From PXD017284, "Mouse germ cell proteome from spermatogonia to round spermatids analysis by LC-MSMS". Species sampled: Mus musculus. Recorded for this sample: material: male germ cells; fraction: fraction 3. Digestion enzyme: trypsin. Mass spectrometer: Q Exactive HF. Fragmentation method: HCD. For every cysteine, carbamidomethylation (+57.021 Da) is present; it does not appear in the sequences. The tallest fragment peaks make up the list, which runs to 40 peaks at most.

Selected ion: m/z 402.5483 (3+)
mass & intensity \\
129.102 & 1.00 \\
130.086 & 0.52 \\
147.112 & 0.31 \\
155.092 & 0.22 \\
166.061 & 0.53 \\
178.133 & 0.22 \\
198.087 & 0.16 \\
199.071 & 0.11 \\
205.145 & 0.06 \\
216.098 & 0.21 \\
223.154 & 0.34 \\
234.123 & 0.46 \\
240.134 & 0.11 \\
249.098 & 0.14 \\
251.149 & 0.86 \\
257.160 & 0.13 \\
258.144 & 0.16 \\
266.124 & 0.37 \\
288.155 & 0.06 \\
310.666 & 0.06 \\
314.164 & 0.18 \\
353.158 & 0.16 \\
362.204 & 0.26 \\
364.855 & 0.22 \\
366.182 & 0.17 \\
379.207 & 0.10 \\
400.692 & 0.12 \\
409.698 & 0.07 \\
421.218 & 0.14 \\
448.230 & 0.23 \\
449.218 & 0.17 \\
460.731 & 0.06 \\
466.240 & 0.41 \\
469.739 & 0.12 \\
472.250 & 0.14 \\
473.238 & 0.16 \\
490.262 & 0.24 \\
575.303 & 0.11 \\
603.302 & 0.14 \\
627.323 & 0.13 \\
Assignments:
- y1-H2O, 129.102
- b2, 251.149
- y1-NH3, 130.086
- b4, 466.240
- internal-HQ, 266.124
- a2, 223.154
- y1, 147.112
- y3, 362.204
- y4, 490.262
- b4-H2O, 448.230
- y9^3, 364.855
- internal-QS, 216.098
- y5^2, 314.164
- b4-NH3, 449.218
- y4-NH3, 473.238
- internal-QS-H2O, 198.087
- y2-NH3, 258.144
- internal-HQS, 353.158
- y4-H2O, 472.250
- y2-H2O, 257.160
- y5, 627.323
- y8-NH3^2, 469.739
- b3, 379.207
Sequence: LHQSLHQSQK - 0.99
Modified residues: none | Formula: C51H84N18O16 | Calculated monoisotopic mass: 1204.6313 Da | Explained intensity: 70% | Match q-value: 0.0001 | Taxon: Mus musculus